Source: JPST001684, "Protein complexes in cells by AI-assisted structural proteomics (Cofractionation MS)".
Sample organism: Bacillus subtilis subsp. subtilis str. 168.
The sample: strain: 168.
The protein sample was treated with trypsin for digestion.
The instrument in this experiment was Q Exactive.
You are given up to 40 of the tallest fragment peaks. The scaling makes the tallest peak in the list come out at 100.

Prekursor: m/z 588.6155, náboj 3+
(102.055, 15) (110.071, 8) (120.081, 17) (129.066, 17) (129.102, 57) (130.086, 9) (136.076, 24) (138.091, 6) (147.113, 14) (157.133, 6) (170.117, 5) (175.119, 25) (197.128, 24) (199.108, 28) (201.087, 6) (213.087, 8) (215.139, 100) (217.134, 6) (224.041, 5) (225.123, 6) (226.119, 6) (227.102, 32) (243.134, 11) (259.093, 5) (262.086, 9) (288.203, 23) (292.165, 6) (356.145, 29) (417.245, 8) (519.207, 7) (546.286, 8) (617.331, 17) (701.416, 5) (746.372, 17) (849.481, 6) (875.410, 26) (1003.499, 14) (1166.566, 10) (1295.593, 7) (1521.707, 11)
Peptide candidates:
- EIPEEYKEQ[Deamidated]AEELR | 99%
Monoisotopic mass: 1762.8261 Da; Share of listed intensity explained: 67%; Cleavages seen: 10 of 13; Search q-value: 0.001; Protein's organism: Bacillus subtilis; Residues the ladder does not order: E1-I2, P3-E5
Peak assignments: {"y1": 175.119, "y2": 288.203, "y3": 417.245, "y4": 546.286, "y5": 617.331, "y6": 746.372, "y7": 875.410, "y8": 1003.499, "y9": 1166.566, "y12": 1521.707, "b2": 243.134, "b2-H2O": 225.123, "a1": 102.055, "a2": 215.139, "int(PE-CO)": 199.108, "int(Q[Deamidated]A)": 201.087, "int(PE)": 227.102, "int(EE)": 259.093, "int(YK)": 292.165, "int(PEE)": 356.145, "int(PEEY)": 519.207, "immonium Y": 136.076}